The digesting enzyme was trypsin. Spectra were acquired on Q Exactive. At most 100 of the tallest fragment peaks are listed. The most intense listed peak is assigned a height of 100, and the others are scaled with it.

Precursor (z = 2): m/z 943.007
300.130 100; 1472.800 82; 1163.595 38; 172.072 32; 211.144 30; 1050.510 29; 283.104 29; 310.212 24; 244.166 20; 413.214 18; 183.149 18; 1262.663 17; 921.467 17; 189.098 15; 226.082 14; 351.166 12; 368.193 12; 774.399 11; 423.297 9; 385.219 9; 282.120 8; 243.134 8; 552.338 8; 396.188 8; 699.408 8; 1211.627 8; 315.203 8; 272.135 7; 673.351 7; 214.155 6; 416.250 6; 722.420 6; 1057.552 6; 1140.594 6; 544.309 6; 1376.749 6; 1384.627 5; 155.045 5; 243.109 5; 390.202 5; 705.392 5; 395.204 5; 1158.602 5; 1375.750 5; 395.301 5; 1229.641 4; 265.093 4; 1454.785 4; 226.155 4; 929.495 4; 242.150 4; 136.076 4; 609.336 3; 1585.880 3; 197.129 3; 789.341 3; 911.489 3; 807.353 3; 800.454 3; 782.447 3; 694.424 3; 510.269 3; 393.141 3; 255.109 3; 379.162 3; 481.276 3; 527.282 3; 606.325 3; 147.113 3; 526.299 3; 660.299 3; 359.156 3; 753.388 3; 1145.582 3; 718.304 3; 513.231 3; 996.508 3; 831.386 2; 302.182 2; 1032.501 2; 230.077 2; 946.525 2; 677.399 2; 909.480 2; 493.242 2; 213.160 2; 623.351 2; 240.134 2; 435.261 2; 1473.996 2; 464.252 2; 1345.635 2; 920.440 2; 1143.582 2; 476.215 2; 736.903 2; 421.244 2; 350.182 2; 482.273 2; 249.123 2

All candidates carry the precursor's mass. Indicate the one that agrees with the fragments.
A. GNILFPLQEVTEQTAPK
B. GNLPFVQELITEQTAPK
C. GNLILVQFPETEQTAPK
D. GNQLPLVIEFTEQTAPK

Choice D (GNQLPLVIEFTEQTAPK). Counting the matched b and y ions gives 8 for A, 8 for B, 8 for C and 21 for D.

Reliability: secure
Ions assigned:
147.113  y1
244.166  y2
315.203  y3
416.250  y4
544.309  y5
673.351  y6
774.399  y7
921.467  y8
1050.510  y9
1163.595  y10
1262.663  y11
1375.750  y12
1472.800  y13
736.903  y13²⁺
1585.880  y14
172.072  b2
300.130  b3
413.214  b4
510.269  b5
623.351  b6
722.420  b7
226.155  y2-H2O
526.299  y5-H2O
527.282  y5-NH3
1032.501  y9-H2O
1145.582  y10-H2O
1454.785  y13-H2O
155.045  b2-NH3
282.120  b3-H2O
283.104  b3-NH3
395.204  b4-H2O
396.188  b4-NH3
493.242  b5-NH3
606.325  b6-NH3
705.392  b7-NH3
272.135  a3
385.219  a4
482.273  a5
694.424  a7
183.149  int(LP-CO)
211.144  int(LP)
213.160  int(LV)
214.155  int(QL-CO)
242.150  int(QL)
243.109  int(NQ)
243.134  int(IE)
249.123  int(FT)
310.212  int(PLV)
359.156  int(TEQ)
390.202  int(IEF)
423.297  int(LPLV)
552.338  int(PLVIE)
699.408  int(PLVIEF)
1376.749  y12 13C